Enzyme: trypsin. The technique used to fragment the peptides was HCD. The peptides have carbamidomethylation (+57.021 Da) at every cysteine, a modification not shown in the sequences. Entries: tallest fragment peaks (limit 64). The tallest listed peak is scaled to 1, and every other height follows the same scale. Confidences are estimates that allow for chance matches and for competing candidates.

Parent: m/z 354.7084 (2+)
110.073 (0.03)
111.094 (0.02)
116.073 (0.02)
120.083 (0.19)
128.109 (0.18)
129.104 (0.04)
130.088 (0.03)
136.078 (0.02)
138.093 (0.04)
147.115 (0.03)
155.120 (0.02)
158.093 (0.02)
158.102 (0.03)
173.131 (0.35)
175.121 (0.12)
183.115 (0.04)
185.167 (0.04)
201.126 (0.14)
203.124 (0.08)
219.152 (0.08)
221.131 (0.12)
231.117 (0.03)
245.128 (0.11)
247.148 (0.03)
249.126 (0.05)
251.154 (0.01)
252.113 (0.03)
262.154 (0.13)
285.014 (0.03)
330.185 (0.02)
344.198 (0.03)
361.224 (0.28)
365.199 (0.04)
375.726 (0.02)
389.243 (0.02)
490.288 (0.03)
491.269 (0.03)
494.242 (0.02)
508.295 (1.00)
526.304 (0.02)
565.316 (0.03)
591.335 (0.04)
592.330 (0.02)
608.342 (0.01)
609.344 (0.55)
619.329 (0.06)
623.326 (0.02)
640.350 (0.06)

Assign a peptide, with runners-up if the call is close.
VTFVSR
Match probability: 0.99
Also possible: -

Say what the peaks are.
175.121: y(1), 262.154: y(2), 361.224: y(3), 508.295: y(4), 609.344: y(5), 201.126: b(2), 158.093: y(1)-NH3, 245.128: y(2)-NH3, 344.198: y(3)-NH3, 490.288: y(4)-H2O, 491.269: y(4)-NH3, 591.335: y(5)-H2O, 183.115: b(2)-H2O, 330.185: b(3)-H2O, 173.131: a(2), 219.152: internal FV-CO, 221.131: internal TF-CO, 231.117: internal TF-H2O, 247.148: internal FV, 249.126: internal TF, 120.083: immonium F

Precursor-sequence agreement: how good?
Against the calculated m/z of 354.7056, the error is +7.9 ppm.